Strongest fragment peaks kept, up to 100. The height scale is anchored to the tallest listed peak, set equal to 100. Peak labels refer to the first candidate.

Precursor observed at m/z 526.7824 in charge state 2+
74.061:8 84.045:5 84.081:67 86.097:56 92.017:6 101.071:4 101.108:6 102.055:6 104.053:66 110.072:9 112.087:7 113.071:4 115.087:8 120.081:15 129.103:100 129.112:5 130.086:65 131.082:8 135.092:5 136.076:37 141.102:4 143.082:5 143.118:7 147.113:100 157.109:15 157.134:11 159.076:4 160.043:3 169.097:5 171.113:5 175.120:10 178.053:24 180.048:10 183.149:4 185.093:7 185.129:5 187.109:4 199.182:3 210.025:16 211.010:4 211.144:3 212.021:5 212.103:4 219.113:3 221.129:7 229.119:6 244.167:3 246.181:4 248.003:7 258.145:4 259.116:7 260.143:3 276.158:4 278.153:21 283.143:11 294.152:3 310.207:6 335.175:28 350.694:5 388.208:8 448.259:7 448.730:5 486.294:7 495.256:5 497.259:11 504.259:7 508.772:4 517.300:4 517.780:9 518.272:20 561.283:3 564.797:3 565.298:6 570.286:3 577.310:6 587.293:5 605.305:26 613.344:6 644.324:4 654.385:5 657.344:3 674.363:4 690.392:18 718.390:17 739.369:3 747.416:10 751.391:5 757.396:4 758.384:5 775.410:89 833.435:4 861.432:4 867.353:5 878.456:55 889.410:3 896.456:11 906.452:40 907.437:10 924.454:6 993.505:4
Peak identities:
* 147.113 = y_1+ +K
* 278.153 = y_2+ +M
* 335.175 = y_3+ +G
* 448.259 = y_4+ +L
* 896.456 = y_8+
* 448.730 = y_8++
* 504.259 = b_4+
* 605.305 = b_5+ +T
* 718.390 = b_6+ +L
* 775.410 = b_7+ +G
* 388.208 = b_7++
* 906.452 = b_8+ +M
* 129.103 = y_1-H2O+
* 130.086 = y_1-NH3+
* 260.143 = y_2-H2O+
* 587.293 = b_5-H2O+
* 294.152 = b_5-H2O++
* 350.694 = b_6-H2O++
* 757.396 = b_7-H2O+
* 758.384 = b_7-NH3+
* 129.112 = a_1+
* 577.310 = a_5+
* 690.392 = a_6+
* 747.416 = a_7+
* 878.456 = a_8+
* 517.780 = prec-H2O++
* 518.272 = prec-NH3++
* 143.118 = internal LG-CO
* 171.113 = internal LG
* 185.093 = internal PS
* 74.061 = T immonium
* 84.081 = K-NH3 immonium
* 86.097 = L/I immonium
* 101.108 = K immonium
* 104.053 = M immonium
* 112.087 = R-NH3 immonium
* 136.076 = Y immonium
Likeliest peptide: RPSYTLGMK (prob. 99%)
Mods: none; Mass error: +1.7 ppm; Matched intensity: 71%; Cleavages seen: 6 of 8; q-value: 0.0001; Protein: Signal-induced proliferation-associated 1-like protein 1 (Sipa1l1, Q8C0T5); Location: 1609-1617

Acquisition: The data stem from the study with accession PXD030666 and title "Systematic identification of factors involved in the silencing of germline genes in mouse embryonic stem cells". Sample from Mus musculus. The study seeks factors that silence germline genes in mouse embryonic stem cells, using a genome-wide CRISPR knockout screen with a Dazl-GFP reporter. For proteomics, endogenous USP7 was immunoprecipitated from wild-type and Usp7-knockout embryonic stem cells in three independent experiments. The knockout cells serve as the negative control for identifying USP7 interactors. Recorded for this sample: material: embryonic stem cells; genotype: Usp7 knockout; treatment: anti-USP7 immunoprecipitation; extract: USP7 immunoprecipitate. Proteins were proteolysed with trypsin. Acquired on Q Exactive Plus.